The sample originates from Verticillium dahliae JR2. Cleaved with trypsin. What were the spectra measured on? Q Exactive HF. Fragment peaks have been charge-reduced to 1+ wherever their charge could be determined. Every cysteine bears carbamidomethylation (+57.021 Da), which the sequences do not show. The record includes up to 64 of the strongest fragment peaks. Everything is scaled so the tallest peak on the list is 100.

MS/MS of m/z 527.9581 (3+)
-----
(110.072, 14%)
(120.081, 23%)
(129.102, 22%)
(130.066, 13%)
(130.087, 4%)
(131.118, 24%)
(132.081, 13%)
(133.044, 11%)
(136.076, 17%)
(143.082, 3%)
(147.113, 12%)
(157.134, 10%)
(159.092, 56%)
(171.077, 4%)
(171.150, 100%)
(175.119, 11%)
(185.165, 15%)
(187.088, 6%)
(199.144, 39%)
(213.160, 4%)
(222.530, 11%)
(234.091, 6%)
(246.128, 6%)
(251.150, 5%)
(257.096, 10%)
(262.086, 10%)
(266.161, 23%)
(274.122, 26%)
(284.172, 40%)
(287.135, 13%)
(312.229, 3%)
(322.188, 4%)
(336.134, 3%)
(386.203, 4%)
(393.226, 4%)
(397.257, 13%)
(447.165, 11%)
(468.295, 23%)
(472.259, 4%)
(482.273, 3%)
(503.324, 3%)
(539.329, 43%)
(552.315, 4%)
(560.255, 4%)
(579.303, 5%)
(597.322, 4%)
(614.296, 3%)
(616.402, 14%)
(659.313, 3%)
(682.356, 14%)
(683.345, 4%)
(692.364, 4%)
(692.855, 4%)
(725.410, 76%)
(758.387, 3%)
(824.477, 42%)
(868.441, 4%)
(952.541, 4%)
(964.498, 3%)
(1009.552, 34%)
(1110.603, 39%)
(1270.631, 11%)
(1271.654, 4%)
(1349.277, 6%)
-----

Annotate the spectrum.
* 147.113 = y1+
* 284.172 = y2+
* 397.257 = y3+
* 468.295 = y4+
* 539.329 = y5+
* 725.410 = y6+
* 824.477 = y7+
* 952.541 = y8+
* 1009.552 = y9+
* 1110.603 = y10+
* 1270.631 = y11+
* 692.364 = y12++
* 199.144 = b2+
* 312.229 = b3+
* 472.259 = b4+
* 758.387 = b7+
* 129.102 = y1-H2O+
* 130.087 = y1-NH3+
* 266.161 = y2-H2O+
* 171.150 = a2+
* 143.082 = AA internal
* 185.165 = VL-CO internal
* 213.160 = VL internal
* 234.091 = CT-CO internal
* 246.128 = LC-CO internal
* 251.150 = LH internal
* 262.086 = CT internal
* 274.122 = LC internal
* 287.135 = TGQ internal
* 322.188 = ALH internal
* 386.203 = TGQV internal
* 393.226 = AALH internal
* 447.165 = CTGQ internal
* 110.072 = imm. H
* 133.044 = imm. C(cam)
* 159.092 = imm. W

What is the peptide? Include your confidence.
VVLCTGQVWAALHK
P(correct): 99%

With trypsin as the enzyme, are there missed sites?
There are none.

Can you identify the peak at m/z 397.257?
The identity of the m/z 397.257 peak is y3+: the last 3 residues (LHK), charge 1+.

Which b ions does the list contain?
b2, b3, b4 and b7.

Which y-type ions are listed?
y1, y2, y3, y4, y5, y6, y7, y8, y9, y10, y11 and y12.